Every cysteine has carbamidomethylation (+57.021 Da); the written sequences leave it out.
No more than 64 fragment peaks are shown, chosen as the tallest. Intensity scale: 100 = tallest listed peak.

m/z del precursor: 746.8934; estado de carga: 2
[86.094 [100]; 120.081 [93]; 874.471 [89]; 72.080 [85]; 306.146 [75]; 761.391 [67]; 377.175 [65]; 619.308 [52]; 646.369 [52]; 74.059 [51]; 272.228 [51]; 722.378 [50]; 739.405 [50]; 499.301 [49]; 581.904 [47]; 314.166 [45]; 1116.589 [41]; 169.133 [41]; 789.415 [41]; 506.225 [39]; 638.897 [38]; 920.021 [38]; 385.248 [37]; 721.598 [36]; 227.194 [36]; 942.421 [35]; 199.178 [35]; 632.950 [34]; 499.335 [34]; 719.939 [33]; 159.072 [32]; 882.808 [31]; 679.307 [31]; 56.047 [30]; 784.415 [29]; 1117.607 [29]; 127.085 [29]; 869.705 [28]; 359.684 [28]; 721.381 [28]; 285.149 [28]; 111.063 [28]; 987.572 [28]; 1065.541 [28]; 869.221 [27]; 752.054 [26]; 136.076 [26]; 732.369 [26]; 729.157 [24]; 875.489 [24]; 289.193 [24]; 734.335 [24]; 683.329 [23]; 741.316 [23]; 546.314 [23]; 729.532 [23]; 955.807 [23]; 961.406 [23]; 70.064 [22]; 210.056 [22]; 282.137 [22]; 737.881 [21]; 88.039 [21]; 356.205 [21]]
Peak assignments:
385.248,y3 +PIR
499.301,y4 +N
646.369,y5 +F
761.391,y6 +D
874.471,y7 +I
987.572,y8 +L
1116.589,y9 +E
306.146,b3 +TGF
377.175,b4 +A
506.225,b5 +E
619.308,b6 +L
74.059,a1
737.881,parent-H2O++
70.064,imm(P)
86.094,imm(L/I)
88.039,imm(D)
120.081,imm(F)
Best candidate: TGFAELIDFNPIR
Estimated confidence: 99%
Theoretical neutral mass: 1491.7722 Da | Mass error: +0.0 ppm | Share of listed intensity explained: 37%

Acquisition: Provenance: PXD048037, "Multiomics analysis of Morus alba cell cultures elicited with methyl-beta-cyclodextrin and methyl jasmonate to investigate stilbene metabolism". The sample analysed here came from Morus alba. Protein digestion was performed with trypsin. Setup: 6550 iFunnel Q-TOF LC/MS, CID.